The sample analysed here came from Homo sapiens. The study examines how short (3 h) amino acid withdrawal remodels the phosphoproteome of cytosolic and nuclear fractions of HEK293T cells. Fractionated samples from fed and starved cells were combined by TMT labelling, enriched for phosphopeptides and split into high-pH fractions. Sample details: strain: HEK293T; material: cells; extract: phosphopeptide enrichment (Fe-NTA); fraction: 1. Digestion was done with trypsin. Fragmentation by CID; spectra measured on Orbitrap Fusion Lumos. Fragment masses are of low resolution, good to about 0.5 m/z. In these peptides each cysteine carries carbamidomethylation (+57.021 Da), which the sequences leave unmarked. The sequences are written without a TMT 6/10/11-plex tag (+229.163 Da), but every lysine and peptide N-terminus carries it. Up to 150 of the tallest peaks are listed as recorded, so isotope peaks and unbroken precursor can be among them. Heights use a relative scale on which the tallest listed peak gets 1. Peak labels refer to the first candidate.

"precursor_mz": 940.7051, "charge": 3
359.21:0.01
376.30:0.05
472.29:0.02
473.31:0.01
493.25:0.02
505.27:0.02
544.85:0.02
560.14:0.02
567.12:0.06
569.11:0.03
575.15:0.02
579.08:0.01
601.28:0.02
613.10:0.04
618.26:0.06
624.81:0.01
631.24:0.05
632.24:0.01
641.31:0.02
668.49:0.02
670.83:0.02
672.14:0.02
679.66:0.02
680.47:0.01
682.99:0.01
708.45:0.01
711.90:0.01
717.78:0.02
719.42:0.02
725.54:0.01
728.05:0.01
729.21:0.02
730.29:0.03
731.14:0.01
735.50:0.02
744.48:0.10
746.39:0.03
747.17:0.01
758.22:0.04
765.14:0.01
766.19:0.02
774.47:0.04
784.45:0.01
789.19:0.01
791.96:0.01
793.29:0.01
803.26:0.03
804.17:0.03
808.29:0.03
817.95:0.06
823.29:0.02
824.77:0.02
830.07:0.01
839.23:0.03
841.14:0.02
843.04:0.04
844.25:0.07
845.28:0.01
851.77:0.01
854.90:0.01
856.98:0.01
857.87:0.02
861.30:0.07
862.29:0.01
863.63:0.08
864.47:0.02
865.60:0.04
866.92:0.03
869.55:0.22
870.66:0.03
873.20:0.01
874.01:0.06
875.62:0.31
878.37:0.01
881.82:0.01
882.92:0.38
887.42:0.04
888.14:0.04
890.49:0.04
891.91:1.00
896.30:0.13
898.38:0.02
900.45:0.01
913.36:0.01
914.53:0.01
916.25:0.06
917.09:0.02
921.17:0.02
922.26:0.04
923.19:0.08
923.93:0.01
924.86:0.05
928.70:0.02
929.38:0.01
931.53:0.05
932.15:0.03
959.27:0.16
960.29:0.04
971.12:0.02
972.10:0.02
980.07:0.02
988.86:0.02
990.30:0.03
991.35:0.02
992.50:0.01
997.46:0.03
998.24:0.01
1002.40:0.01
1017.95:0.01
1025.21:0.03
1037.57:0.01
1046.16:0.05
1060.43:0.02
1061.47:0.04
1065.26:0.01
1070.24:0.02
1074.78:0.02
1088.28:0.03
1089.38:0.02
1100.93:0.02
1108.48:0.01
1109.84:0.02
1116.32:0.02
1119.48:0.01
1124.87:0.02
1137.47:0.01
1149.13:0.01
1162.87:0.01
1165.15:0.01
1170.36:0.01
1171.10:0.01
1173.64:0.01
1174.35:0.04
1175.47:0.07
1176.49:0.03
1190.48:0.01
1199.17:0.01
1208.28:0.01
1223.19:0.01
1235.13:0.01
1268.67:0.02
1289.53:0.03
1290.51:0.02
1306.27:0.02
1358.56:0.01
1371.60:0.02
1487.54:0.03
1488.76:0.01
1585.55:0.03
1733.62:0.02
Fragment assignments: 376.30 y1 | 505.27 y2 | 1088.28 y7 | 823.29 y11²⁺ | 730.29 b4 | 1175.47 b8 | 1289.53 b9 | 1585.55 b11 | 866.92 b12²⁺ | 1074.78 b16²⁺ | 631.24 y4-H3PO4 | 746.39 y5-H3PO4 | 861.30 y6-H3PO4 | 990.30 y7-H3PO4 | 1061.47 y16-H3PO4²⁺ | 679.66 b10-H3PO4²⁺ | 1487.54 b11-H3PO4 | 744.48 b11-H3PO4²⁺ | 817.95 b12-H3PO4²⁺ | 959.27 y6 or b6 | 632.24 y4-H3PO4 isotope | 731.14 b4 isotope | 862.29 y6-H3PO4 isotope | 991.35 y7-H3PO4 isotope | 1089.38 y7 isotope | 1176.49 b8 isotope | 1290.51 b9 isotope
Candidate: ELEENDSENS[Phospho]EFEDDGS[Phospho]EK
Reliability: 0.99
Mods: phosphorylation on S10 and phosphorylation on S17 | Molecular formula: C103[13C]8H170N24[15N]2O55P2 | Calculated monoisotopic mass: 2819.0989 Da | Matched intensity: 18% | Bond coverage: 8 of 18 | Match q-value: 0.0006 | From protein: 17S U2 SnRNP complex component HTATSF1 (HTATSF1, O43719) | Protein's organism: Homo sapiens | Residues the ladder does not order: E1-E4, N5-E8, S10-E11, E13-G16